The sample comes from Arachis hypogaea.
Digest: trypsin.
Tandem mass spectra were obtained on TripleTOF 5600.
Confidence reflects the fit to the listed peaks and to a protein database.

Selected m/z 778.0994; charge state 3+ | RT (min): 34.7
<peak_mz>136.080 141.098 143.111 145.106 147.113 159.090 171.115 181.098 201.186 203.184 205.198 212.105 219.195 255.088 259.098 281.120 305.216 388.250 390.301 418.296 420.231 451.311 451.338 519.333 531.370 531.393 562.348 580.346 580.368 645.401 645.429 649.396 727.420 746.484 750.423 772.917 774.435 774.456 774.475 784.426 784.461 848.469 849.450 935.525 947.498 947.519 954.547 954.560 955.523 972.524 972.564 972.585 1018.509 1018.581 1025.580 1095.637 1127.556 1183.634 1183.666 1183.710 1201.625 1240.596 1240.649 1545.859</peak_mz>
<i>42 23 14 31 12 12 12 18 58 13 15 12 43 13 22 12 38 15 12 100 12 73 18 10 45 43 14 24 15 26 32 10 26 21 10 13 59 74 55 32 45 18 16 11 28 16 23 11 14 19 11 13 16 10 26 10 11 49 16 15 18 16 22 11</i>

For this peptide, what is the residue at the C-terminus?
Lysine [K].

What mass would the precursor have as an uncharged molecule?
Applying (m/z − 1.00728) × 3 yields 2331.276 Da.

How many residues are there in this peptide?
Its length is 16 residues.

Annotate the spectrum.
- 418.30: b1
- 451.31: y1
- 774.48: b4
- 784.46: y4
- 531.39: b2
- 305.22: tag ion
- 645.43: b3
- 1025.58: b7-H2O
- 727.42: y3
- 1201.63: y8-NH3
- 947.52: y5
- 1183.67: b9-H2O
- 580.37: y2
- 562.35: y2-H2O
- 955.52: b6-NH3
- 390.30: a1
- 972.56: b6
- 954.56: b6-H2O

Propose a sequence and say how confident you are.
[+304.2054]-IINEPTAASLAYGFEK[+304.2054] (0.99)

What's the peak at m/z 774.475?
m/z 774.475, ion b4, the first 4 residues (IINE), charge 1+.

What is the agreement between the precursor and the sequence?
Calculated m/z 778.1051 implies an error of -7.4 ppm.

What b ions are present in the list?
b1, b2, b3, b4 and b6.

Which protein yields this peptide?
Uncharacterized protein (Ahy_B04g069270, A0A444ZC42), residues 235 to 250 (other genes whose proteins hold it: 1).